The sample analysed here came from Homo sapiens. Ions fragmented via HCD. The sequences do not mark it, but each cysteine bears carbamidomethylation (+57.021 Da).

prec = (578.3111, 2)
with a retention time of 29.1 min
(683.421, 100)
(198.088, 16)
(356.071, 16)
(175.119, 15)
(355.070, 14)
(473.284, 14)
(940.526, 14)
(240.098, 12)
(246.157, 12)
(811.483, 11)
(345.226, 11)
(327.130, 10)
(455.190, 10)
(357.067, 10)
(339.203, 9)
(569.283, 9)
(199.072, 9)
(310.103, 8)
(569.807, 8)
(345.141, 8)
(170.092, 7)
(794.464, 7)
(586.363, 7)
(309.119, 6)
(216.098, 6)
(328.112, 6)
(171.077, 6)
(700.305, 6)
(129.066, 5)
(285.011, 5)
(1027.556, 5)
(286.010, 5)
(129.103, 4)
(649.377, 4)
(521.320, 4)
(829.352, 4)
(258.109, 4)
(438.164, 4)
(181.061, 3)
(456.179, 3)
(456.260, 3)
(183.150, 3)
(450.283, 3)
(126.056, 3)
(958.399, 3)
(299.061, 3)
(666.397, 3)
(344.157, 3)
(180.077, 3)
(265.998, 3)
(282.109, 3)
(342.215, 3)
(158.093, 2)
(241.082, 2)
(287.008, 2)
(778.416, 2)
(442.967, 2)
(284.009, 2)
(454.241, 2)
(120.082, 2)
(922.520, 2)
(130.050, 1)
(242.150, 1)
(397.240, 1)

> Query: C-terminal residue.
Arginine, symbol R.

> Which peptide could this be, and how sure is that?
QSEQPLQVAR, 99%

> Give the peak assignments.
683.421 -> y6 | 198.088 -> b2-18 | 175.119 -> y1 | 473.284 -> y4 | 940.526 -> y8 | 240.098 -> int. EQ-18 | 246.157 -> y2 | 811.483 -> y7 | 345.226 -> y3 | 327.130 -> b3-18 | 455.190 -> b4-18 | 339.203 -> int. QPL | 199.072 -> b2-17 | 345.141 -> b3 | 586.363 -> y5 | 216.098 -> b2 | 328.112 -> b3-17 | 1027.556 -> y9 | 258.109 -> int. EQ | 456.179 -> b4-17 | 456.260 -> y4-17 | 666.397 -> y6-17 | 342.215 -> y6(2+) | 158.093 -> y1-17 | 922.520 -> y8-18 | 242.150 -> int. LQ

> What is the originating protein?
26S proteasome regulatory subunit 7 (PSMC2, P35998), residues 88 to 97.

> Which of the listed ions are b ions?
b2 and b3.

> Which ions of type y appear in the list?
y1, y2, y3, y4, y5, y6, y7, y8 and y9.